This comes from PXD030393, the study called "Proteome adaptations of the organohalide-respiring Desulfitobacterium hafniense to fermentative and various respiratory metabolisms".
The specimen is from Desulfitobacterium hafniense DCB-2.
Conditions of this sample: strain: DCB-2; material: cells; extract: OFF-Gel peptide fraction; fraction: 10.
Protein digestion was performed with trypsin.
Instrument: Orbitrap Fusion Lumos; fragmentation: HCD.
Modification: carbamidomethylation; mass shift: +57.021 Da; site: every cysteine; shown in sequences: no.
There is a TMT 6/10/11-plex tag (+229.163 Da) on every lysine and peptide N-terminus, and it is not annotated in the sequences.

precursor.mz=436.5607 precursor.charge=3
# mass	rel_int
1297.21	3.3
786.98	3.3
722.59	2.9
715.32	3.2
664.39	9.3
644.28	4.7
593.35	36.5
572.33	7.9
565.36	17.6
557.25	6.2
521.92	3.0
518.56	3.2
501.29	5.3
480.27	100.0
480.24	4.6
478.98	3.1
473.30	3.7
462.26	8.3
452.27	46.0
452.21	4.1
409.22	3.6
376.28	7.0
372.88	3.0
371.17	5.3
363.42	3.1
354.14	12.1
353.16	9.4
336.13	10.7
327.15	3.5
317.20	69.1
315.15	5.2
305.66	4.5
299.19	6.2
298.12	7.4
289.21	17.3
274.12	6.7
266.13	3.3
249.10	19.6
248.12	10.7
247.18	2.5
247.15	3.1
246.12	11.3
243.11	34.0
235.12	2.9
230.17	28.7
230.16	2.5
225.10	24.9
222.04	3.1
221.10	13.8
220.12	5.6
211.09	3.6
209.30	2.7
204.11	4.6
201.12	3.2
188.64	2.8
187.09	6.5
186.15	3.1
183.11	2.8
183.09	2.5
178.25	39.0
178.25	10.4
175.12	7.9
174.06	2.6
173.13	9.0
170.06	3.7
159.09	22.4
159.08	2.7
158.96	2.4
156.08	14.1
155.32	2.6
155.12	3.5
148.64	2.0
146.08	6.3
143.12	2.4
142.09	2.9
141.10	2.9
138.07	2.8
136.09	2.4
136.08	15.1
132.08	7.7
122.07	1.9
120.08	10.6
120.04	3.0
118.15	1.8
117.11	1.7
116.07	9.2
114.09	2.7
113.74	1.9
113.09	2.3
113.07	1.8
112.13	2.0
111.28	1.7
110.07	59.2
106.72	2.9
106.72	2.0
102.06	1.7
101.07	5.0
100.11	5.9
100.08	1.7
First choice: SYLASWQHS - 99%
Molecular formula: C57[13C]4H87N14[15N]O17 | Theoretical neutral mass: 1306.6509 Da | Intensity explained: 61% | Bond coverage: 7 of 8 | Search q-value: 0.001 | Protein's organism: Desulfitobacterium hafniense | Measured neutral mass: 1306.660 Da | Residues whose order the peaks leave open: H8-S9
Fragment ions:
ion	m/z
immonium Q	101.07
immonium H	110.07
immonium Y	136.08
AS internal	159.08
immonium W	159.09
y2-18	225.10
tag ion	230.17
y2	243.11
SW-28 internal	246.12
QH internal	266.13
SW internal	274.12
a1	289.21
WQ internal	315.15
b1	317.20
y3-18	353.16
y3-17	354.14
y3	371.17
WQH internal	452.21
a2	452.27
b2-18	462.26
b2	480.27
y4	557.25
a3	565.36
b3	593.35
y5	644.28
b4	664.39
y6	715.32